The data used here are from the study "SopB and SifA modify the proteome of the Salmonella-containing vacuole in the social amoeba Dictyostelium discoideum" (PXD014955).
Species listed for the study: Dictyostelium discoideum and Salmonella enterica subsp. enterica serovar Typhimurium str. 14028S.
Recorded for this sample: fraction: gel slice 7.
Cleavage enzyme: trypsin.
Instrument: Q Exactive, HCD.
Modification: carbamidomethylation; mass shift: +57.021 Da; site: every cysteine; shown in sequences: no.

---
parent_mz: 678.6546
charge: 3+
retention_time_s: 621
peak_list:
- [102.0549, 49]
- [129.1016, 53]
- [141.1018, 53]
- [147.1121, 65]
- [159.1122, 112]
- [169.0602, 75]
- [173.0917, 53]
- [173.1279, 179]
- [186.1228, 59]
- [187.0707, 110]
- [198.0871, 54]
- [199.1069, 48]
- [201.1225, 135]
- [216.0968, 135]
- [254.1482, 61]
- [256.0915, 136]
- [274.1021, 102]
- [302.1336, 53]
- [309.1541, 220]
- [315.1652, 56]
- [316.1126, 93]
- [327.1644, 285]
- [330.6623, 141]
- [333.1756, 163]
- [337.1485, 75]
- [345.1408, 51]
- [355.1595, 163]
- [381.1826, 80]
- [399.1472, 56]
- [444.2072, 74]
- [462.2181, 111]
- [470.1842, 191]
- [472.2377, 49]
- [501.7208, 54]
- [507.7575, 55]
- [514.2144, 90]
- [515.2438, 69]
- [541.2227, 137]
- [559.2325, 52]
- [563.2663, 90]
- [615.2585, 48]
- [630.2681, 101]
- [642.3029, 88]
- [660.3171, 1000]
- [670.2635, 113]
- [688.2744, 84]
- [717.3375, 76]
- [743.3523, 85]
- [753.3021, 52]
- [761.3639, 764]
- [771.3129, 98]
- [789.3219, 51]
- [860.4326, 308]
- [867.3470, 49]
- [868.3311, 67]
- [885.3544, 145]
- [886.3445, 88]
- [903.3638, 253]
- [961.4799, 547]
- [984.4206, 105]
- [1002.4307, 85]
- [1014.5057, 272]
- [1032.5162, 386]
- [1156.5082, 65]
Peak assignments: 147.1121 y1, 333.1756 y3, 462.2181 y4, 563.2663 y5, 660.3171 y6, 330.6623 y6++, 761.3639 y7, 381.1826 y7++, 860.4326 y8, 961.4799 y9, 1032.5162 y10, 187.0707 b2, 274.1021 b3, 559.2325 b6, 688.2744 b7, 789.3219 b8, 903.3638 b9, 1002.4307 b10, 129.1016 y1-H2O, 315.1652 y3-H2O, 444.2072 y4-H2O, 642.3029 y6-H2O, 743.3523 y7-H2O, 472.2377 y9-H2O++, 1014.5057 y10-H2O, 507.7575 y10-H2O++, 169.0602 b2-H2O, 256.0915 b3-H2O, 355.1595 b4-H2O, 470.1842 b5-H2O, 541.2227 b6-H2O, 670.2635 b7-H2O, 771.3129 b8-H2O, 885.3544 b9-H2O, 886.3445 b9-NH3, 984.4206 b10-H2O, 1156.5082 b12-H2O, 102.0549 a1, 173.0917 internal-AT, 173.1279 internal-TV-CO, 198.0871 internal-TN-H2O, 199.1069 internal-TP, 201.1225 internal-TV, 216.0968 internal-TN, 302.1336 internal-SVD, 316.1126 internal-DAE, 345.1408 internal-ETN, 514.2144 internal-PTEGE
Leading candidate: EGSVDAETNVATVTPTEGEK
Est. probability: 99%
PTMs: none
Calculated mass: 2032.9437 Da
Precursor mass error: -0.8 ppm
Bond coverage: 15 of 19
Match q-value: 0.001
Protein: Uncharacterized protein DDB_G0288133 (DDB_G0288133, Q54JD4)
Position in protein: 130-149
Organism: Dictyostelium discoideum